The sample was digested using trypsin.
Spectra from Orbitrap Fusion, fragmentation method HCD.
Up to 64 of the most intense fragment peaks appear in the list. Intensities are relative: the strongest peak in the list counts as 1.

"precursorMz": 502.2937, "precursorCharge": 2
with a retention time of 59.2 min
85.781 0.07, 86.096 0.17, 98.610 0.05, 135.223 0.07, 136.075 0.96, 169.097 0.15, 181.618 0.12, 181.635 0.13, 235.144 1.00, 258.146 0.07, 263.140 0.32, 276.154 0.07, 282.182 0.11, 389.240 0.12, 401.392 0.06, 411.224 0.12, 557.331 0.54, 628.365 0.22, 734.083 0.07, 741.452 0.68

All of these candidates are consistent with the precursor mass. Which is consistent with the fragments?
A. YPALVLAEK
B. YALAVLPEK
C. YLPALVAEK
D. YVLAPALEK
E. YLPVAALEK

Answer: D
For the b and y ions, the match counts are 1 for A, 1 for B, 1 for C, 6 for D and 2 for E.

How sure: 0.99
Peaks accounted for: {"immonium L/I": 86.10, "immonium Y": 136.08, "AP internal": 169.10, "a2": 235.14, "y2-H2O": 258.15, "b2": 263.14, "y2": 276.15, "LAP internal": 282.18, "y3": 389.24, "PALE internal": 411.22, "y5": 557.33, "y6": 628.37, "y7": 741.45}